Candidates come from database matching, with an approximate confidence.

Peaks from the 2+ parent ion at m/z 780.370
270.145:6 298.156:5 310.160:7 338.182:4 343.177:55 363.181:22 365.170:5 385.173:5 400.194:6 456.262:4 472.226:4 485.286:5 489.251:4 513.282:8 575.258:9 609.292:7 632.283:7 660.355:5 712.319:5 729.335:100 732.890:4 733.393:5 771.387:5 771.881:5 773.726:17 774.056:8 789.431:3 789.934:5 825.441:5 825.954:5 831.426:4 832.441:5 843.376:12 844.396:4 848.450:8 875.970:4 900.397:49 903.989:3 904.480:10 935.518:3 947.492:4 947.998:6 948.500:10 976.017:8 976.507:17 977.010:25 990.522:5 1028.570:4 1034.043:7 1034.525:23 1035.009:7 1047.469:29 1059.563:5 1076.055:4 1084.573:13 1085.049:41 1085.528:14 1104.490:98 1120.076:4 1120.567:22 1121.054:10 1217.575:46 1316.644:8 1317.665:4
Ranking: {"GWVLGFGNPGPDMGR": "90%"}
Molecular formula: C70H102N20O19S; Calculated monoisotopic mass: 1558.7351 Da; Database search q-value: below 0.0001; Measured neutral mass: 1558.725 Da; Order not shown by the fragments: G1-W2, P11-D12, M13-R15
Identified fragments:
729.335 y_7
1104.490 y_11
343.177 b_3
900.397 y_9
1217.575 y_12
1047.469 y_10
363.181 y_3
843.376 y_8
575.258 y_5
1316.644 y_13
513.282 b_5
609.292 y_12^2+
632.283 y_6
365.170 y_7^2+
660.355 b_6
485.286 a_5
456.262 b_4

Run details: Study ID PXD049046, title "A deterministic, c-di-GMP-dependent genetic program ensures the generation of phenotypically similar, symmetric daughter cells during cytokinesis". The analysed material came from Myxococcus xanthus. Sample conditions: material: cells; treatment: biotin 100 µM and cephalexin 35 µg/ml; time: 4 h; medium: 1% CTT liquid medium; extract: streptavidin enrichment of biotinylated proteins, on-bead tryptic digest. Proteolytic enzyme: trypsin. Spectra from Orbitrap Exploris 480, fragmentation method HCD.